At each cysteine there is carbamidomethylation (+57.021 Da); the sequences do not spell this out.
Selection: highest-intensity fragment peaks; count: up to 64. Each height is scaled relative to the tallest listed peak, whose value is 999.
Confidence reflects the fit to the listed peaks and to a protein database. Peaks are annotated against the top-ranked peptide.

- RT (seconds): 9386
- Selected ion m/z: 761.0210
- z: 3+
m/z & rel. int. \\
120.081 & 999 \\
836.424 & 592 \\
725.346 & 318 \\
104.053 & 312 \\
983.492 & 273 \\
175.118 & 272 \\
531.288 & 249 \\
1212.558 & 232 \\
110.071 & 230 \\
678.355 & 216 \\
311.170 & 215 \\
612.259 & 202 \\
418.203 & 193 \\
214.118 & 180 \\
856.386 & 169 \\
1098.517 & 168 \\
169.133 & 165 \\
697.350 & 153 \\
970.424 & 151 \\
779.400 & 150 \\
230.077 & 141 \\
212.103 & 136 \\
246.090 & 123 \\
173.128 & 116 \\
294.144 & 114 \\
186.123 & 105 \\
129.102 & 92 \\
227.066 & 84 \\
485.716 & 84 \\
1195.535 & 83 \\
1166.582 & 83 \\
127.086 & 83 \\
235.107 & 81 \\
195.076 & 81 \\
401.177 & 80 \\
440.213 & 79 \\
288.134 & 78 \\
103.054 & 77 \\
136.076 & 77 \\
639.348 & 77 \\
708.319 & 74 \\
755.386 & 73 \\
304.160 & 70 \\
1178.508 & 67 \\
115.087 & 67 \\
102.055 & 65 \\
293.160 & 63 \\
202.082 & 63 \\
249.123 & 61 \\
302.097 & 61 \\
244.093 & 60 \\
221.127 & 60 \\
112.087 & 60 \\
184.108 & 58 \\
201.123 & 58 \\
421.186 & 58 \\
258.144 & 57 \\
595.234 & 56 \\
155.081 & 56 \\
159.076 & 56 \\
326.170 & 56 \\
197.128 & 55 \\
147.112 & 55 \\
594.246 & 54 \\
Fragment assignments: 175.118 -> y1 +R | 304.160 -> y2 +E | 418.203 -> y3 +N | 531.288 -> y4 +L | 678.355 -> y5 +F | 779.400 -> y6 +T | 836.424 -> y7 +G | 983.492 -> y8 +F | 1098.517 -> y9 +D | 1212.558 -> y10 +N | 212.103 -> b2 +NP | 311.170 -> b3 +V | 440.213 -> b4 +E | 612.259 -> b6 +DG | 725.346 -> b7 +I | 856.386 -> b8 +M | 970.424 -> b9 +N | 401.177 -> y3-NH3 | 1195.535 -> y10-NH3 | 195.076 -> b2-NH3 | 293.160 -> b3-H2O | 294.144 -> b3-NH3 | 594.246 -> b6-H2O | 595.234 -> b6-NH3 | 708.319 -> b7-NH3 | 184.108 -> a2 | 697.350 -> a7 | 159.076 -> internal GT | 169.133 -> internal PV-CO | 186.123 -> internal NV-CO | 197.128 -> internal PV | 202.082 -> internal ND-CO | 214.118 -> internal NV | 221.127 -> internal TF-CO | 230.077 -> internal ND | 244.093 -> internal NE | 246.090 -> internal MN | 249.123 -> internal TF | 302.097 -> internal EDG | 326.170 -> internal PVE | 102.055 -> imm. E | 104.053 -> imm. M | 112.087 -> imm. R-NH3 | 120.081 -> imm. F
What it could be:
1) NPVEDGIMNVNDFGTFLNER | 99%
Molecular formula: C98H149N27O34S | Calculated monoisotopic mass: 2280.0481 Da | Mass error: -3.0 ppm | Share of listed intensity explained: 81% | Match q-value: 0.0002 | Precursor neutral mass: 2280.041 Da

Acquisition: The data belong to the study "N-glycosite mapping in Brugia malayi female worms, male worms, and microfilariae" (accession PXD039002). Derived from Brugia malayi. Sample conditions: material: whole worms; time: adult male; treatment: PNGase F deglycosylation in 18O water; extract: total tryptic peptides (no enrichment). Digestion protease: trypsin. Data acquired on Q Exactive.